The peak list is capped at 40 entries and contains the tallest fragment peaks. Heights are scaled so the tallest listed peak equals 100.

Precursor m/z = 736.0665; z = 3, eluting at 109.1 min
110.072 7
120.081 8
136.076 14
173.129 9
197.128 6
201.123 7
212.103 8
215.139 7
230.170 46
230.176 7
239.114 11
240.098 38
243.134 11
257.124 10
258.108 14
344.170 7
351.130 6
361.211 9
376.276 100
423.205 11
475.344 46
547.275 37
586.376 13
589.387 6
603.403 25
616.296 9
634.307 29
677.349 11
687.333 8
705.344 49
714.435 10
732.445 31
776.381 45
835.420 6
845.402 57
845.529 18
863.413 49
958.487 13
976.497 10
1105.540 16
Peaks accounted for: y1 +K[TMT6plex] at 376.276 | y2 +V at 475.344 | y3 +Q at 603.403 | y4 +E at 732.445 | y5 +L at 845.529 | b1 +[TMT6plex]-M at 361.211 | b3 +AD at 547.275 | b4 +S at 634.307 | b5 +A at 705.344 | b6 +A at 776.381 | b7 +S at 863.413 | b8 +L at 976.497 | b9 +E at 1105.540 | y3-NH3 at 586.376 | y4-H2O at 714.435 | b4-H2O at 616.296 | b5-H2O at 687.333 | b7-H2O at 845.402 | b8-H2O at 958.487 | a5 at 677.349 | a7 at 835.420 | int SL-CO at 173.129 | int SL at 201.123 | int LE-CO at 215.139 | int EQ-H2O at 240.098 | int LE at 243.134 | int QQ at 257.124 | int EQ at 258.108 | whole tag at 230.170
Candidates, best first:
1) [TMT6plex]-MADSAASLEQQLEQVK[TMT6plex] - secure
PTMs: a TMT 6/10/11-plex tag on the N-terminus and a TMT 6/10/11-plex tag on K16
Chemical formula: C88[13C]8H162N22[15N]2O32S
Theoretical neutral mass: 2205.1717 Da
Matched intensity: 89%
Bonds covered: 13 of 15
Protein's organism: Homo sapiens
Neutral mass: 2205.178 Da
Order not shown by the fragments: A2-D3

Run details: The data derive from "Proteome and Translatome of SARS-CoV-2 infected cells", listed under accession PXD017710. The analysed material came from Homo sapiens. Sample conditions: run type: fraction series; material: cells; fraction: 3. Proteins were subjected to digestion with trypsin. The fragmentation method was HCD, and the measurements were made on Q Exactive HF.